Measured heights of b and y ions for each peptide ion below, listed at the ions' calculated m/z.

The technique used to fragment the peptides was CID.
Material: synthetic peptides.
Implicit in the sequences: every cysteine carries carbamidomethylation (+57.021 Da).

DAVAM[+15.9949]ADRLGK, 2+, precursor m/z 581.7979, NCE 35
pic 187.071 / 18 (b2)
pic 204.134 / 9 (y2)
pic 286.140 / 31 (b3)
pic 317.218 / 12 (y3)
pic 357.177 / 15 (b4)
pic 403.713 / 9 (y7++)
pic 423.692 / 3 (b8++)
pic 439.232 / 75 (y8++)
pic 473.319 / 66 (y4)
pic 480.234 / 3 (b9++)
pic 488.766 / 65 (y9++)
pic 504.212 / 16 (b5)
pic 508.745 / 4 (b10++)
pic 524.284 / 100 (y10++)
pic 575.249 / 3 (b6)
pic 588.346 / 17 (y5)
pic 659.383 / 56 (y6)
pic 690.276 / 19 (b7)
pic 806.419 / 48 (y7)
pic 846.377 / 18 (b8)
pic 877.456 / 76 (y8)
pic 959.461 / 31 (b9)
pic 976.524 / 5 (y9)
pic 1016.483 / 27 (b10)

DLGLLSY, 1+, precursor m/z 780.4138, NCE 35
pic 229.118 / 2 (b2)
pic 269.113 / 4 (y2)
pic 286.140 / 19 (b3)
pic 382.197 / 11 (y3)
pic 399.224 / 36 (b4)
pic 495.281 / 1 (y4)
pic 512.308 / 100 (b5)
pic 552.303 / 8 (y5)
pic 599.340 / 88 (b6)
pic 665.387 / 2 (y6)

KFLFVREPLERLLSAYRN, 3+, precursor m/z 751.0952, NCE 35
pic 452.225 / 5 (y3)
pic 496.785 / 19 (y8++)
pic 610.294 / 19 (y5)
pic 630.361 / 5 (b10++)
pic 635.392 / 5 (b5)
pic 666.375 / 76 (y11++)
pic 708.411 / 38 (b11++)
pic 723.378 / 29 (y6)
pic 730.896 / 19 (y12++)
pic 764.954 / 5 (b12++)
pic 791.493 / 19 (b6)
pic 821.496 / 10 (b13++)
pic 836.462 / 19 (y7)
pic 858.481 / 5 (y14++)
pic 900.530 / 10 (b15++)
pic 920.535 / 100 (b7)
pic 932.015 / 10 (y15++)
pic 982.062 / 38 (b16++)
pic 988.557 / 10 (y16++)
pic 1060.112 / 10 (b17++)
pic 1062.092 / 14 (y17++)
pic 1259.715 / 19 (b10)

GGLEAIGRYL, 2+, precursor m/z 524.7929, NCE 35
pic 228.134 / 5 (b3)
pic 295.165 / 32 (y2)
pic 311.190 / 4 (y5++)
pic 357.177 / 11 (b4)
pic 377.714 / 13 (b8++)
pic 411.229 / 10 (y7++)
pic 428.214 / 25 (b5)
pic 451.266 / 13 (y3)
pic 459.246 / 63 (b9++)
pic 467.771 / 14 (y8++)
pic 496.282 / 22 (y9++)
pic 508.288 / 100 (y4)
pic 541.298 / 43 (b6)
pic 598.320 / 8 (b7)
pic 621.372 / 38 (y5)
pic 692.409 / 32 (y6)
pic 754.421 / 55 (b8)
pic 821.452 / 13 (y7)
pic 917.484 / 36 (b9)
pic 934.536 / 1 (y8)

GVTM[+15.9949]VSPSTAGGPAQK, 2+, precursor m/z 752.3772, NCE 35
pic 275.171 / 1 (y2)
pic 405.180 / 4 (b4)
pic 443.261 / 7 (y4)
pic 500.283 / 7 (y5)
pic 504.249 / 28 (b5)
pic 557.304 / 21 (y6)
pic 591.281 / 33 (b6)
pic 623.808 / 12 (y13++)
pic 628.341 / 9 (y7)
pic 674.332 / 41 (y14++)
pic 688.333 / 3 (b7)
pic 729.389 / 7 (y8)
pic 775.365 / 3 (b8)
pic 816.421 / 3 (y9)
pic 876.413 / 4 (b9)
pic 913.474 / 91 (y10)
pic 947.450 / 15 (b10)
pic 1000.506 / 100 (y11)
pic 1004.472 / 5 (b11)
pic 1061.493 / 6 (b12)
pic 1099.574 / 17 (y12)
pic 1229.583 / 3 (b14)
pic 1246.610 / 2 (y13)
pic 1357.642 / 7 (b15)

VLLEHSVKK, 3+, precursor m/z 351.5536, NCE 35
pic 213.160 / 15 (b2)
pic 299.687 / 2 (y5++)
pic 364.208 / 2 (y6++)
pic 420.751 / 100 (y7++)
pic 477.293 / 19 (y8++)

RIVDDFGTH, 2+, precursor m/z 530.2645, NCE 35
pic 156.077 / 13 (y1)
pic 231.111 / 4 (y4++)
pic 257.124 / 5 (y2)
pic 270.192 / 4 (b2)
pic 288.624 / 1 (y5++)
pic 300.161 / 1 (b5++)
pic 314.146 / 5 (y3)
pic 369.261 / 2 (b3)
pic 452.214 / 8 (y8++)
pic 452.730 / 3 (b8++)
pic 461.214 / 68 (y4)
pic 484.288 / 36 (b4)
pic 576.241 / 20 (y5)
pic 599.315 / 100 (b5)
pic 691.268 / 2 (y6)
pic 746.383 / 7 (b6)
pic 803.405 / 10 (b7)
pic 903.421 / 4 (y8)
pic 904.452 / 40 (b8)

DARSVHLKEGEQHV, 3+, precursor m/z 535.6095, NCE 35
pic 255.145 / 20 (y2)
pic 333.670 / 75 (b6++)
pic 383.204 / 15 (y3)
pic 390.212 / 50 (b7++)
pic 413.706 / 20 (y7++)
pic 430.204 / 10 (b4)
pic 454.259 / 85 (b8++)
pic 470.248 / 55 (y8++)
pic 512.246 / 20 (y4)
pic 518.780 / 40 (b9++)
pic 547.291 / 10 (b10++)
pic 569.268 / 35 (y5)
pic 611.812 / 65 (b11++)
pic 631.828 / 5 (y11++)
pic 666.332 / 100 (b6)
pic 675.842 / 70 (b12++)
pic 698.310 / 70 (y6)
pic 709.879 / 10 (y12++)
pic 744.371 / 60 (b13++)
pic 745.397 / 15 (y13++)
pic 779.416 / 65 (b7)
pic 826.405 / 40 (y7)
pic 939.489 / 10 (y8)

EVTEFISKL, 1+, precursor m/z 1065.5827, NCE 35
pic 330.166 / 2 (b3)
pic 347.229 / 15 (y3)
pic 459.209 / 21 (b4)
pic 460.313 / 13 (y4)
pic 606.277 / 93 (b5)
pic 607.381 / 42 (y5)
pic 719.361 / 100 (b6)
pic 736.424 / 11 (y6)
pic 806.393 / 45 (b7)
pic 837.472 / 55 (y7)
pic 934.488 / 65 (b8)
pic 936.540 / 14 (y8)

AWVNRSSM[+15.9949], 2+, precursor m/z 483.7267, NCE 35
pic 166.053 / 17 (y1)
pic 253.085 / 15 (y2)
pic 258.124 / 63 (b2)
pic 314.172 / 1 (b5++)
pic 340.117 / 3 (y3)
pic 355.169 / 24 (y6++)
pic 357.192 / 21 (b3)
pic 357.688 / 3 (b6++)
pic 401.204 / 23 (b7++)
pic 448.208 / 27 (y7++)
pic 471.235 / 14 (b4)
pic 496.218 / 5 (y4)
pic 610.261 / 48 (y5)
pic 627.336 / 10 (b5)
pic 709.330 / 100 (y6)
pic 714.368 / 22 (b6)
pic 801.400 / 17 (b7)

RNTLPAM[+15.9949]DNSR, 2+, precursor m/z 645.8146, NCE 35
pic 262.151 / 3 (y2)
pic 271.151 / 3 (b2)
pic 372.199 / 4 (b3)
pic 376.194 / 100 (y3)
pic 458.221 / 3 (b8++)
pic 485.283 / 32 (b4)
pic 491.221 / 5 (y4)
pic 558.759 / 1 (b10++)
pic 582.336 / 3 (b5)
pic 638.256 / 18 (y5)
pic 653.373 / 4 (b6)
pic 800.408 / 5 (b7)
pic 806.346 / 16 (y7)
pic 915.435 / 84 (b8)
pic 919.430 / 7 (y8)
pic 1020.478 / 5 (y9)
pic 1029.478 / 5 (b9)
pic 1116.510 / 5 (b10)
pic 1134.521 / 14 (y10)

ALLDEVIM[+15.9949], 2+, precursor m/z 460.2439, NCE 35
pic 166.053 / 61 (y1)
pic 185.128 / 17 (b2)
pic 279.137 / 75 (y2)
pic 298.213 / 6 (b3)
pic 378.206 / 51 (y3)
pic 413.239 / 18 (b4)
pic 507.248 / 21 (y4)
pic 542.282 / 38 (b5)
pic 622.275 / 13 (y5)
pic 641.350 / 76 (b6)
pic 735.359 / 29 (y6)
pic 754.435 / 100 (b7)

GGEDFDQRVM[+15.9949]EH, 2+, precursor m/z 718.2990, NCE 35
pic 285.119 / 17 (y2)
pic 408.195 / 17 (y6++)
pic 432.155 / 17 (y3)
pic 506.188 / 17 (b5)
pic 531.223 / 17 (y4)
pic 539.243 / 75 (y8++)
pic 596.756 / 75 (y9++)
pic 621.215 / 67 (b6)
pic 640.764 / 67 (b11++)
pic 661.278 / 33 (y10++)
pic 687.324 / 92 (y5)
pic 689.788 / 58 (y11++)
pic 815.383 / 92 (y6)
pic 905.375 / 42 (b8)
pic 930.410 / 17 (y7)
pic 1004.443 / 67 (b9)
pic 1077.478 / 8 (y8)
pic 1151.479 / 33 (b10)
pic 1280.521 / 100 (b11)